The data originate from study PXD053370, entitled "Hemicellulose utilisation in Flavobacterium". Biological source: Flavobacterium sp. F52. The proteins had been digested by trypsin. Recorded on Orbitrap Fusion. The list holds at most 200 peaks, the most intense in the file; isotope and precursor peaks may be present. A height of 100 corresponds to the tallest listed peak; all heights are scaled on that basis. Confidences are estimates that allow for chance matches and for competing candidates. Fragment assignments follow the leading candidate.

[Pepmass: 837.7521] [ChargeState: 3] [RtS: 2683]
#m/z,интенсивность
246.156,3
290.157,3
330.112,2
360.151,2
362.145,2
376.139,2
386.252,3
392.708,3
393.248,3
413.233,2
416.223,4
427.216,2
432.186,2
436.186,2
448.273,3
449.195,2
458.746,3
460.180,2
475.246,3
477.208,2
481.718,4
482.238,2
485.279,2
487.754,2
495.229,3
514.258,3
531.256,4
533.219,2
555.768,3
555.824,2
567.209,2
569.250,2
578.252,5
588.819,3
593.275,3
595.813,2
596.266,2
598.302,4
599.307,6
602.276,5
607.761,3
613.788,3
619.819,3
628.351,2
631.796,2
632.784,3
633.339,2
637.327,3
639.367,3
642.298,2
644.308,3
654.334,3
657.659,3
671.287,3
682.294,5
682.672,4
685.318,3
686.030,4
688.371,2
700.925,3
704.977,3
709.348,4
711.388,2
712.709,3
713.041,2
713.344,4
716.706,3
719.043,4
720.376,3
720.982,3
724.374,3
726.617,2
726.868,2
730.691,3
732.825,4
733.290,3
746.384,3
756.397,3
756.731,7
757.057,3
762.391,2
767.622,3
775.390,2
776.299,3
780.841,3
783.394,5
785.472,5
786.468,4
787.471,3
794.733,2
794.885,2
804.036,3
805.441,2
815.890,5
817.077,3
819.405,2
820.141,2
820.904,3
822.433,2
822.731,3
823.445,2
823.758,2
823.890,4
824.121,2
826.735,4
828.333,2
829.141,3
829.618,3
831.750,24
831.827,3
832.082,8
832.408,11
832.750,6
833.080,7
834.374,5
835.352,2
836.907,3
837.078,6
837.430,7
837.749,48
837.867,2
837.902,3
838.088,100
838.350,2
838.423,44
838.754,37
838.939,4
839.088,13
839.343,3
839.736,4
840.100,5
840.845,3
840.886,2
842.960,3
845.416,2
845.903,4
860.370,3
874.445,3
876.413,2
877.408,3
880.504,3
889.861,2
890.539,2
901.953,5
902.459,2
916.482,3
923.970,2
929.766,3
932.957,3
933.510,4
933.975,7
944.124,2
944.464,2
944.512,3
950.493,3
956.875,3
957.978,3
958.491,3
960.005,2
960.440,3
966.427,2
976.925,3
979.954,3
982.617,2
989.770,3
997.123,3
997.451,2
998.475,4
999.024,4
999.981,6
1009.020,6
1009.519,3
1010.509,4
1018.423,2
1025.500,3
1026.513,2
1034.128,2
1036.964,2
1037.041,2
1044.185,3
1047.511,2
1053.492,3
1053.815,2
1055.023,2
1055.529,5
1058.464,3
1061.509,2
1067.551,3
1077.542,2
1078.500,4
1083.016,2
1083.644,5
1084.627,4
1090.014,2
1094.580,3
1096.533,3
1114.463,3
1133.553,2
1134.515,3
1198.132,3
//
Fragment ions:
598.302  y6
711.388  y7
874.445  y8
637.327  y12++
794.885  y15++
845.416  y16++
901.953  y17++
958.491  y18++
1009.020  y19++
1077.542  y20++
756.397  y21+++
794.733  y22+++
596.266  b5
709.348  b6
822.433  b7
1010.509  b9
619.819  b11++
819.405  b15++
1090.014  b20++
477.208  b4-H2O
578.252  b5-H2O
831.750  p-H2O+++
837.749  p+++
756.731  y21+++ iso1
832.082  p-H2O+++ iso1
838.088  p+++ iso1
838.423  p+++ iso2
838.754  p+++ iso3
902.459  y17++ iso1
1009.519  y19++ iso1
Top hit: EDIHTLITSIDNVADYLHGAASR
Match confidence: 0.90
Modified residues: none | Calculated monoisotopic mass: 2510.2401 Da | Share of listed intensity explained: 39% | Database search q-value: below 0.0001 | Observed mass: 2510.234 Da | Stretches of unproven order: I10-D11, N12-D15, H18-A20, A21-R23